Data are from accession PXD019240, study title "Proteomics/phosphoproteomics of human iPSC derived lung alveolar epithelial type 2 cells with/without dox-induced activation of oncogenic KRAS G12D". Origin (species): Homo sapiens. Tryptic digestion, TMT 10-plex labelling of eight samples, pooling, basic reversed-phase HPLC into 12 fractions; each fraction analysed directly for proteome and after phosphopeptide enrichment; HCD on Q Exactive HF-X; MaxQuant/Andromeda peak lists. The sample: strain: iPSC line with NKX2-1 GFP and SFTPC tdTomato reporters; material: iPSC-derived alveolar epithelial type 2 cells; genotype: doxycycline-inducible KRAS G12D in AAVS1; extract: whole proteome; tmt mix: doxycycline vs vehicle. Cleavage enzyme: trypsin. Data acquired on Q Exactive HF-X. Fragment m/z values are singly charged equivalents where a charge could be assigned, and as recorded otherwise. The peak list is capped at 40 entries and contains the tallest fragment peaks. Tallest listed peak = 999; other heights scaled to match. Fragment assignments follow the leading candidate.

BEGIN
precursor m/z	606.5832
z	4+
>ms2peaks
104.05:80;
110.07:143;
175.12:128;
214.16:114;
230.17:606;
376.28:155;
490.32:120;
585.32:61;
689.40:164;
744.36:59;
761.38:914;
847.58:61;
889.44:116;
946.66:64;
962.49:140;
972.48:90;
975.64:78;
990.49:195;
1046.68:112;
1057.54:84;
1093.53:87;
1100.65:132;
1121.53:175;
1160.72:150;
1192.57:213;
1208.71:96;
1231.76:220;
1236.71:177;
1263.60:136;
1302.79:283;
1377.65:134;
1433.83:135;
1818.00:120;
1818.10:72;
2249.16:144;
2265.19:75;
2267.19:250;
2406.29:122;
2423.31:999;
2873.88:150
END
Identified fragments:
104.05,imm M
230.17,cleaved tag
376.28,y1
490.32,y2
744.36,b4-NH3
761.38,b4
847.58,y3
889.44,b5
962.49,a6
972.48,b6-H2O
975.64,y4
990.49,b6
1046.68,y5
1093.53,a7
1121.53,b7
1160.72,y6
1192.57,b8
1231.76,y7
1263.60,b9
1302.79,y8
1377.65,b10
1433.83,y9
2423.31,precursor
ID: (+229.16)-REMDQTMAANAQK(+229.16)NK(+229.16)
Confidence: 0.99
PTMs: a TMT 6/10/11-plex tag on the N-terminus, a TMT 6/10/11-plex tag on K13 and a TMT 6/10/11-plex tag on K15
Formula: C92[13C]12H178N27[15N]3O31S2
Mass error: +0.3 ppm
Matched intensity: 71%
Backbone bonds with an ion: 11 of 14
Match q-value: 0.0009
Residues the ladder does not order: R1-D4